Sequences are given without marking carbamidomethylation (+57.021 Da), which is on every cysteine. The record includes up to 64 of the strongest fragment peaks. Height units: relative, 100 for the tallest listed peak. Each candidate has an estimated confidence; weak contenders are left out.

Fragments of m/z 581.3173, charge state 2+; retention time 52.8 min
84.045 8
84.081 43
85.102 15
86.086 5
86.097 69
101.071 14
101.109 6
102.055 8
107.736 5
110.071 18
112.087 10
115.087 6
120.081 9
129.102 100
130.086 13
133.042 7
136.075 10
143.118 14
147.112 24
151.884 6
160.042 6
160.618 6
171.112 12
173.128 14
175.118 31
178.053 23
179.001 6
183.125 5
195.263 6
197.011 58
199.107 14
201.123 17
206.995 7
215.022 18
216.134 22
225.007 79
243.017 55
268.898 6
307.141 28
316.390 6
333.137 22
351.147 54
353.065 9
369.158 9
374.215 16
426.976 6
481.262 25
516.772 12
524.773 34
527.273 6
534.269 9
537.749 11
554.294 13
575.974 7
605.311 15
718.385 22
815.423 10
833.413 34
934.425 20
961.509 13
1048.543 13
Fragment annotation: y1 +K = 147.112 | y2 +C = 307.141 | y4 +NI = 534.269 | y5 +A = 605.311 | y6 +L = 718.385 | y7 +D = 833.413 | y8 +K = 961.509 | y8(2+) = 481.262 | y9 +S = 1048.543 | y9(2+) = 524.773 | b2 +IS = 201.123 | y1-18 = 129.102 | y1-17 = 130.086 | a2 = 173.128 | immonium K-17 = 84.081 | immonium L/I = 86.097 | immonium K = 101.109 | immonium C(cam) = 133.042
Candidate: ISKDLANICK
Certainty: firm
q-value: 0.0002; Taxon: Homo sapiens; Neutral mass: 1160.620 Da; Residues whose order the peaks leave open: N7-I8

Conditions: Species listed for the study: Homo sapiens and Mus musculus. Peptides were generated by digestion with trypsin. Acquisition instrument: Q Exactive.